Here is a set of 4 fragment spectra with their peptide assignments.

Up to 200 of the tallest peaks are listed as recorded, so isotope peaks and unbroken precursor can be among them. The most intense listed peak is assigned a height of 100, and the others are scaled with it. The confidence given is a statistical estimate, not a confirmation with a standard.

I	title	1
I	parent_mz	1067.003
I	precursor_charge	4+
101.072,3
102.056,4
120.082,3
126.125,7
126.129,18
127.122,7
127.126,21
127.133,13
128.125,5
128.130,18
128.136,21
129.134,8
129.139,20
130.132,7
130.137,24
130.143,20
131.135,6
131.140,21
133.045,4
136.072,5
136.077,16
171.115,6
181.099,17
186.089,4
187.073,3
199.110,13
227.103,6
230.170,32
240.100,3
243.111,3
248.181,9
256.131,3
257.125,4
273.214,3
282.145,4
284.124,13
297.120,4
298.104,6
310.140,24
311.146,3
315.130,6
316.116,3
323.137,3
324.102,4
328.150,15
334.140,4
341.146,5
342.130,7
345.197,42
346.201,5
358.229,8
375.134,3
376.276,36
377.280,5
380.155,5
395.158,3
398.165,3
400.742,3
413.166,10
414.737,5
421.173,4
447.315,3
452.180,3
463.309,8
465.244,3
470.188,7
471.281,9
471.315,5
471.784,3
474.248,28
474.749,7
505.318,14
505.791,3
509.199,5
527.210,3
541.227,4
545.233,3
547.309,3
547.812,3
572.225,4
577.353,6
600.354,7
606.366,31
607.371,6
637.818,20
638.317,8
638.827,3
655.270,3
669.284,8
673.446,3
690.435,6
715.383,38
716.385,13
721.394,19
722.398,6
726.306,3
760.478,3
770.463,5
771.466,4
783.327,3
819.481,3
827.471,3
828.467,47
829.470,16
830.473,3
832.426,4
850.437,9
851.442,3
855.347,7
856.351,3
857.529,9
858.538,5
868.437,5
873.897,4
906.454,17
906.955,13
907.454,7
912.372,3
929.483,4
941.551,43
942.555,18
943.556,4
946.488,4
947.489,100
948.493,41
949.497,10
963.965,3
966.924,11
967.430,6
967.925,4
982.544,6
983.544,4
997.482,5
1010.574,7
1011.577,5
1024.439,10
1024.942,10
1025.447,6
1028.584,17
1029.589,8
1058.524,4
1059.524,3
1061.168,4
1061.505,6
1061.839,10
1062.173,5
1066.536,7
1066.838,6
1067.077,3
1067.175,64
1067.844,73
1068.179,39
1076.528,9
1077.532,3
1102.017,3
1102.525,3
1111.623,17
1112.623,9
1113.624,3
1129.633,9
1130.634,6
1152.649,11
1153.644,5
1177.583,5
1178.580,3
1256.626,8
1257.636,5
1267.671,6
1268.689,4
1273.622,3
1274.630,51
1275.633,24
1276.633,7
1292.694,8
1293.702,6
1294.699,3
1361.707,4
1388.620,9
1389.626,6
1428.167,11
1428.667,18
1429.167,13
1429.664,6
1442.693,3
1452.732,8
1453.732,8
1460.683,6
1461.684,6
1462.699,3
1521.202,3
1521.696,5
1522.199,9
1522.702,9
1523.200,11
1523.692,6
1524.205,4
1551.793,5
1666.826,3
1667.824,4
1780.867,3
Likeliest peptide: [TMT6plex]-QLEDILSTYC[Carbamidomethyl]VDNNQGGPGEEGAQGEPTEPEDTEK[TMT6plex]
ID confidence: 99%
Close rivals: -
Matched intensity: 63% | Cleavages seen: 22 of 34 | Residues the ladder does not order: N14-E26
Matched peaks: 376.276 = y1 | 505.318 = y2 | 606.366 = y3 | 721.394 = y4 | 850.437 = y5 | 947.489 = y6 | 474.248 = y6²⁺ | 1076.528 = y7 | 1177.583 = y8 | 1274.630 = y9 | 637.818 = y9²⁺ | 358.229 = b1 | 471.315 = b2 | 600.354 = b3 | 715.383 = b4 | 828.467 = b5 | 941.551 = b6 | 1028.584 = b7 | 1129.633 = b8 | 1292.694 = b9 | 1452.732 = b10 | 1551.793 = b11 | 1666.826 = b12 | 1780.867 = b13 | 832.426 = y5-H2O | 929.483 = y6-H2O | 465.244 = y6-H2O²⁺ | 1058.524 = y7-H2O | 1256.626 = y9-H2O | 1442.693 = y11-H2O | 1010.574 = b7-H2O | 1111.623 = b8-H2O | 171.115 = int. PT-CO | 181.099 = int. PT-H2O | 186.089 = int. QG | 187.073 = int. GE | 199.110 = int. PT | 227.103 = int. EP | 243.111 = int. NQ | 257.125 = int. GAQ | 284.124 = int. PGE | 297.120 = int. QGE-H2O | 298.104 = int. GEE-H2O | 310.140 = int. EPT-H2O | 315.130 = int. QGE | 316.116 = int. GEE | 324.102 = int. YC[Carbamidomethyl] | 328.150 = int. EPT | 341.146 = int. GPGE | 342.130 = int. PED | 375.134 = int. C[Carbamidomethyl]VD | 413.166 = int. PGEE | 470.188 = int. PGEEG | 541.227 = int. PGEEGA | 101.072 = Imm-Q | 102.056 = Imm-E | 133.045 = Imm-C(cam) | 136.077 = Imm-Y | 230.170 = cleaved tag | 126.125 = reporter ion | 126.129 = reporter ion | 127.122 = reporter ion | 127.126 = reporter ion | 127.133 = reporter ion | 128.125 = reporter ion | 128.130 = reporter ion | 128.136 = reporter ion | 129.134 = reporter ion | 129.139 = reporter ion | 130.132 = reporter ion | 130.137 = reporter ion | 130.143 = reporter ion | 131.135 = reporter ion | 131.140 = reporter ion | 311.146 = int. EPT-H2O 13C | 377.280 = y1 13C | 474.749 = y6²⁺ 13C | 607.371 = y3 13C | 638.317 = y9²⁺ 13C | 716.385 = b4 13C | 722.398 = y4 13C | 829.470 = b5 13C | 830.473 = b5 13C2 | 851.442 = y5 13C | 942.555 = b6 13C | 943.556 = b6 13C2 | 948.493 = y6 13C | 949.497 = y6 13C2 | 1011.577 = b7-H2O 13C | 1029.589 = b7 13C | 1059.524 = y7-H2O 13C | 1077.532 = y7 13C | 1112.623 = b8-H2O 13C | 1113.624 = b8-H2O 13C2 | 1130.634 = b8 13C | 1178.580 = y8 13C | 1257.636 = y9-H2O 13C | 1275.633 = y9 13C | 1276.633 = y9 13C2 | 1293.702 = b9 13C | 1294.699 = b9 13C2 | 1453.732 = b10 13C | 1667.824 = b12 13C

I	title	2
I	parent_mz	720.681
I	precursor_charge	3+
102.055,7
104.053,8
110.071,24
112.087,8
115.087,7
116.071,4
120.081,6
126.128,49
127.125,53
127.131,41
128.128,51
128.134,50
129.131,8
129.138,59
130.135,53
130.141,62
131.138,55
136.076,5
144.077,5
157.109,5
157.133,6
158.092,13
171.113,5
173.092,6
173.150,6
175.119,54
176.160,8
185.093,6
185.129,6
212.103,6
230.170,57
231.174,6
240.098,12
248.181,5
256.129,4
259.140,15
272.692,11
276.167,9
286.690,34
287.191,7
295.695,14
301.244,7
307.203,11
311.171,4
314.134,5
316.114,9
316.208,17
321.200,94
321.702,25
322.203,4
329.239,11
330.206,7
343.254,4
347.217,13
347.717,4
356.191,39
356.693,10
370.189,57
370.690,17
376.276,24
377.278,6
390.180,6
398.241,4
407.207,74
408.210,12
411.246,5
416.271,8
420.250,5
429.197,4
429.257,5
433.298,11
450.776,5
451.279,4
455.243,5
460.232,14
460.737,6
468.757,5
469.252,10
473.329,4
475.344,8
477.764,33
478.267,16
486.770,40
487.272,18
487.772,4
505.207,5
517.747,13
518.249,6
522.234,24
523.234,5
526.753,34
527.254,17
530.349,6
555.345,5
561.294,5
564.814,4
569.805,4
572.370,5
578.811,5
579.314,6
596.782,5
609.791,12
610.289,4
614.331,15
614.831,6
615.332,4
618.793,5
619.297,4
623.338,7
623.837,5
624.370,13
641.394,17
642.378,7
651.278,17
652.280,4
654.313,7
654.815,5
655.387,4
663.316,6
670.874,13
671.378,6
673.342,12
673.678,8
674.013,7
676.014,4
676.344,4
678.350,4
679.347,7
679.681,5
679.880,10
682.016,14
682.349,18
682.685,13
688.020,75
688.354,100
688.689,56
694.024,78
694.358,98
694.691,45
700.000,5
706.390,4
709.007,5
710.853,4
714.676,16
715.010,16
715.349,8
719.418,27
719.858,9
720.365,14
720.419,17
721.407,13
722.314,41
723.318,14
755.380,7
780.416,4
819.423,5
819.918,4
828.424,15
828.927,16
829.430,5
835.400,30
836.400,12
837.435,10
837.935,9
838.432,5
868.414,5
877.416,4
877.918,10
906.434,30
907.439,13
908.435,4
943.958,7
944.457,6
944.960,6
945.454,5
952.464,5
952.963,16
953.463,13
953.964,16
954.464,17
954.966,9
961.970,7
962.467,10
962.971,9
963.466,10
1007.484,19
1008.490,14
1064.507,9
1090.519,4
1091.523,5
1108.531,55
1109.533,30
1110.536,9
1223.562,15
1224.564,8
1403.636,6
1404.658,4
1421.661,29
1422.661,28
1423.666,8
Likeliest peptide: [TMT6plex]-VSRS[Phospho]PTDTTALAEDMTR
ID confidence: 99%
Close rivals: -
Matched intensity: 66% | Cleavages seen: 15 of 16 | Residues the ladder does not order: P5-T6
Matched peaks: 175.119 = y1 | 276.167 = y2 | 407.207 = y3 | 522.234 = y4 | 651.278 = y5 | 722.314 = y6 | 835.400 = y7 | 906.434 = y8 | 1007.484 = y9 | 1108.531 = y10 | 1223.562 = y11 | 1421.661 = y13 | 329.239 = b1 | 416.271 = b2 | 572.370 = b3 | 286.690 = b3²⁺ | 370.189 = b4²⁺ | 526.753 = b7²⁺ | 663.316 = b10²⁺ | 755.380 = b12²⁺ | 877.416 = b14²⁺ | 157.109 = y1-H2O | 158.092 = y1-NH3 | 259.140 = y2-NH3 | 390.180 = y3-NH3 | 505.207 = y4-NH3 | 1090.519 = y10-H2O | 1403.636 = y13-H2O | 555.345 = b3-NH3 | 641.394 = b4-H3PO4 | 321.200 = b4-H3PO4²⁺ | 420.250 = b6-H3PO4²⁺ | 460.232 = b6-H2O²⁺ | 477.764 = b7-H3PO4²⁺ | 517.747 = b7-H2O²⁺ | 578.811 = b9-H3PO4²⁺ | 618.793 = b9-H2O²⁺ | 614.331 = b10-H3PO4²⁺ | 654.313 = b10-H2O²⁺ | 670.874 = b11-H3PO4²⁺ | 710.853 = b11-H2O²⁺ | 706.390 = b12-H3PO4²⁺ | 828.424 = b14-H3PO4²⁺ | 868.414 = b14-H2O²⁺ | 301.244 = a1 | 688.020 = precursor-H3PO4³⁺ | 714.676 = precursor-H2O³⁺ | 157.133 = int. AL-CO | 173.092 = int. TA | 185.129 = int. AL | 314.134 = int. PTD | 316.114 = int. AED | 429.197 = int. LAED | 102.055 = Imm-E | 104.053 = Imm-M | 112.087 = Imm-R-NH3 | 230.170 = cleaved tag | 126.128 = reporter ion | 127.125 = reporter ion | 127.131 = reporter ion | 128.128 = reporter ion | 128.134 = reporter ion | 129.131 = reporter ion | 129.138 = reporter ion | 130.135 = reporter ion | 130.141 = reporter ion | 131.138 = reporter ion | 231.174 = cleaved tag 13C | 287.191 = b3²⁺ 13C | 321.702 = b4-H3PO4²⁺ 13C | 322.203 = b4-H3PO4²⁺ 13C2 | 370.690 = b4²⁺ 13C | 408.210 = y3 13C | 460.737 = b6-H2O²⁺ 13C | 478.267 = b7-H3PO4²⁺ 13C | 518.249 = b7-H2O²⁺ 13C | 523.234 = y4 13C | 527.254 = b7²⁺ 13C | 579.314 = b9-H3PO4²⁺ 13C | 614.831 = b10-H3PO4²⁺ 13C | 615.332 = b10-H3PO4²⁺ 13C2 | 619.297 = b9-H2O²⁺ 13C | 652.280 = y5 13C | 654.815 = b10-H2O²⁺ 13C | 671.378 = b11-H3PO4²⁺ 13C | 688.354 = precursor-H3PO4³⁺ 13C | 688.689 = precursor-H3PO4³⁺ 13C2 | 715.010 = precursor-H2O³⁺ 13C | 715.349 = precursor-H2O³⁺ 13C2 | 723.318 = y6 13C | 828.927 = b14-H3PO4²⁺ 13C | 829.430 = b14-H3PO4²⁺ 13C2 | 836.400 = y7 13C | 907.439 = y8 13C | 908.435 = y8 13C2 | 1008.490 = y9 13C | 1091.523 = y10-H2O 13C | 1109.533 = y10 13C | 1110.536 = y10 13C2 | 1224.564 = y11 13C | 1422.661 = y13 13C | 1423.666 = y13 13C2

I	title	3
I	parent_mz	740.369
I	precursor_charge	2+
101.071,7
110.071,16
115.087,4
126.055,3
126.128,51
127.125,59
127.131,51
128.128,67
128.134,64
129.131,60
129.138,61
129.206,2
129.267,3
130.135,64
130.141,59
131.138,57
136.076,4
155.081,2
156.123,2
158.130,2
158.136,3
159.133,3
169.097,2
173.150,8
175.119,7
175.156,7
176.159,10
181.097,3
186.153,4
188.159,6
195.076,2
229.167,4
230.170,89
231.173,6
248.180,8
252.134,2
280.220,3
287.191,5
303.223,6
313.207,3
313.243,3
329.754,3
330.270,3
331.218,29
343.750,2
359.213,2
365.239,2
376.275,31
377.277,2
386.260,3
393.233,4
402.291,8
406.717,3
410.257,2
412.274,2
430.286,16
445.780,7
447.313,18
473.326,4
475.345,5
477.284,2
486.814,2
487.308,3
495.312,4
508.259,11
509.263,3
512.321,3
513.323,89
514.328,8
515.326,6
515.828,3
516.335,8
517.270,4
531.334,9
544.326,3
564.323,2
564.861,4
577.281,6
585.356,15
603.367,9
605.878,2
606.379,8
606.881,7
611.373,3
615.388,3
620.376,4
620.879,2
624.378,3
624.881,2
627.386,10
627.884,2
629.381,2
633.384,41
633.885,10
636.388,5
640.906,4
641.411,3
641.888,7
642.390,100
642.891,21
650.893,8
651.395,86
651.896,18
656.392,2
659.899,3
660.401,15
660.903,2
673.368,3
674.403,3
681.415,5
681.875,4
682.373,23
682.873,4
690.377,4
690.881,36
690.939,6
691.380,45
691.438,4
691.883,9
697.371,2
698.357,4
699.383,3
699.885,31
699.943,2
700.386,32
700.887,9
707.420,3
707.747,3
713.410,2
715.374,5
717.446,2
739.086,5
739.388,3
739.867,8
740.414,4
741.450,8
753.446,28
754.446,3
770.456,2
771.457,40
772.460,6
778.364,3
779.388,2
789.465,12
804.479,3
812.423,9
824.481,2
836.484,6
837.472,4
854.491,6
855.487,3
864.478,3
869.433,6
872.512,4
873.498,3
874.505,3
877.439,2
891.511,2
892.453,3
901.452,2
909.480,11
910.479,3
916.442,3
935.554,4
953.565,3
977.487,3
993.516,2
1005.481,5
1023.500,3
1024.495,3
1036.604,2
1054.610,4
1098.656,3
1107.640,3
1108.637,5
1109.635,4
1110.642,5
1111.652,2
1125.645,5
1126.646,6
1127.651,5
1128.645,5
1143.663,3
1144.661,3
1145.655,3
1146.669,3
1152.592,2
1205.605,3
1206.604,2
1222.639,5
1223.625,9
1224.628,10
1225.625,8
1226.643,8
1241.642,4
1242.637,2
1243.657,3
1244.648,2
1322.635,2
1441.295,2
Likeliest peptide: [TMT6plex]-TVT[Phospho]PASS[Phospho]AK[TMT6plex]
ID confidence: 85%
Close rivals: [TMT6plex]-TVT[Phospho]PAS[Phospho]SAK[TMT6plex], 15%
Matched intensity: 49% | Cleavages seen: 6 of 8 | Residues the ladder does not order: P4-A5, S6-S7
Matched peaks under the best match: 376.275 = y1 | 447.313 = y2 | 869.433 = y6 | 331.218 = b1 | 430.286 = b2 | 779.388 = b5 | 516.335 = y3-H3PO4 | 603.367 = y4-H3PO4 | 674.403 = y5-H3PO4 | 771.457 = y6-H3PO4 | 412.274 = b2-H2O | 513.323 = b3-H3PO4 | 681.415 = b5-H3PO4 | 303.223 = a1 | 402.291 = a2 | 691.380 = precursor-H3PO4²⁺ | 230.170 = cleaved tag | 126.128 = reporter ion | 127.125 = reporter ion | 127.131 = reporter ion | 128.128 = reporter ion | 128.134 = reporter ion | 129.131 = reporter ion | 129.138 = reporter ion | 130.135 = reporter ion | 130.141 = reporter ion | 131.138 = reporter ion | 231.173 = cleaved tag 13C | 377.277 = y1 13C | 514.328 = b3-H3PO4 13C | 515.326 = b3-H3PO4 13C2 | 691.883 = precursor-H3PO4²⁺ 13C | 772.460 = y6-H3PO4 13C

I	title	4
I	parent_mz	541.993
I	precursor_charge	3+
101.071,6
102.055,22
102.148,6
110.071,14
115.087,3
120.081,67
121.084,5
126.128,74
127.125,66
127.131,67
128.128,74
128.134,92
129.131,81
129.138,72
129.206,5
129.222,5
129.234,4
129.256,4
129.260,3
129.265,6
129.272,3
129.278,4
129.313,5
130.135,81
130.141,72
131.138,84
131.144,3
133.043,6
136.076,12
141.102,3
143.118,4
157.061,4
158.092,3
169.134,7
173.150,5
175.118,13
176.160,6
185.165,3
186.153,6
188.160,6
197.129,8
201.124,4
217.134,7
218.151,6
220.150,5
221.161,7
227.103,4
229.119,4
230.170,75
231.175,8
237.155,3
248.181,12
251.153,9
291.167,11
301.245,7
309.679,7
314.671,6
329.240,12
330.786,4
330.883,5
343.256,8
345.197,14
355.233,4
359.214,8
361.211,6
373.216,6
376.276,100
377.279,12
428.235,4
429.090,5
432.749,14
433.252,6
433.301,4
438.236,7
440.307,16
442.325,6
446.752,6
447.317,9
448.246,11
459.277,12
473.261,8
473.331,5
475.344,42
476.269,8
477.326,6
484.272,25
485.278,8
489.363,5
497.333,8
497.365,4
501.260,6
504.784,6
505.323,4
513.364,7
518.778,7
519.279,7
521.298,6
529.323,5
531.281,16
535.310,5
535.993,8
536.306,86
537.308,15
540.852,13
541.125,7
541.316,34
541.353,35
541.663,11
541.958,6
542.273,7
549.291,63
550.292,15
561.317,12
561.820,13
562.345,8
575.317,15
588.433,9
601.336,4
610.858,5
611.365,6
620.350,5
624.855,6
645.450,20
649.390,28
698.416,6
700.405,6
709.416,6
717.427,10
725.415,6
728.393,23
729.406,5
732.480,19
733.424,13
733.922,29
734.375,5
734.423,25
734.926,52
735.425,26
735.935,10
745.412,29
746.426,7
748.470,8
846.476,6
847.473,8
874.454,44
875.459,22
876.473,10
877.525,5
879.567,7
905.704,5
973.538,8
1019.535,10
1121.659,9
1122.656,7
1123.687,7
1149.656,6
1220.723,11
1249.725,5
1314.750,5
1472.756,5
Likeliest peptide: [TMT6plex]-DRPFFSGLVK[TMT6plex]
ID confidence: 99%
Close rivals: -
Matched intensity: 53% | Cleavages seen: 8 of 9 | Residues the ladder does not order: P3-F4
Matched peaks: 376.276 = y1 | 475.344 = y2 | 588.433 = y3 | 645.450 = y4 | 732.480 = y5 | 879.567 = y6 | 1123.687 = y8 | 562.345 = y8²⁺ | 345.197 = b1 | 251.153 = b2²⁺ | 745.412 = b4 | 373.216 = b4²⁺ | 446.752 = b5²⁺ | 518.778 = b7²⁺ | 575.317 = b8²⁺ | 624.855 = b9²⁺ | 484.272 = b2-NH3 | 291.167 = b3-NH3²⁺ | 728.393 = b4-NH3 | 438.236 = b5-NH3²⁺ | 1019.535 = b7-NH3 | 717.427 = a4 | 535.993 = precursor-H2O³⁺ | 120.081 = Imm-F | 230.170 = cleaved tag | 126.128 = reporter ion | 127.125 = reporter ion | 127.131 = reporter ion | 128.128 = reporter ion | 128.134 = reporter ion | 129.131 = reporter ion | 129.138 = reporter ion | 130.135 = reporter ion | 130.141 = reporter ion | 131.138 = reporter ion | 131.144 = reporter ion | 121.084 = Imm-F 13C | 231.175 = cleaved tag 13C | 377.279 = y1 13C | 485.278 = b2-NH3 13C | 519.279 = b7²⁺ 13C

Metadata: The sample is from Rattus norvegicus. The digesting enzyme was trypsin. Recorded on LTQ Orbitrap Elite.